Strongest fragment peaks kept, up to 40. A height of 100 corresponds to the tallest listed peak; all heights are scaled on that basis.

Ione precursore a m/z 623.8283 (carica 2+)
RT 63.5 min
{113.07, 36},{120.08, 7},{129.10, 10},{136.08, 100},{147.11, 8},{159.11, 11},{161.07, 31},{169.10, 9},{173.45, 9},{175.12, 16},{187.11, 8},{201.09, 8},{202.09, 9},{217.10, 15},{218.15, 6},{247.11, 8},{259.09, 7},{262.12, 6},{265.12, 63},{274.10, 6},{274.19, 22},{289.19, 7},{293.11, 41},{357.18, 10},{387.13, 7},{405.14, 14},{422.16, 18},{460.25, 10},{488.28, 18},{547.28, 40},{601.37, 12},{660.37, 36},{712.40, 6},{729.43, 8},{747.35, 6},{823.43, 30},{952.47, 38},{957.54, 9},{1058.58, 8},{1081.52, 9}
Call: [+57.0215]-MTDIQIAQAAK (moderate, 80%); or M[+57.0215]TDIQIAQAAK (very weak, 5%)
The doubt is over which residue is modified.
Species: Fusobacterium nucleatum
Neutral mass: 1245.642 Da
Assignments (first sequence): 161.07 (a1), 488.28 (y5), 405.14 (b3), 601.37 (y6), 129.10 (y1-H2O), 957.54 (y9), 1058.58 (y10), 729.43 (y7), 147.11 (y1), 387.13 (b3-H2O), 289.19 (y3), 218.15 (y2), 712.40 (y7-NH3), 262.12 (a2)

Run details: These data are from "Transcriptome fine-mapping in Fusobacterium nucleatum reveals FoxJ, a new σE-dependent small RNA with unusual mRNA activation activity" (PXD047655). Material from Fusobacterium nucleatum subsp. nucleatum ATCC 23726 was analysed. Experimental condition: strain: ATCC 23726; material: cells; genome: NZ_CP028109.1. The sample was digested using trypsin. Acquired on Orbitrap Fusion with HCD.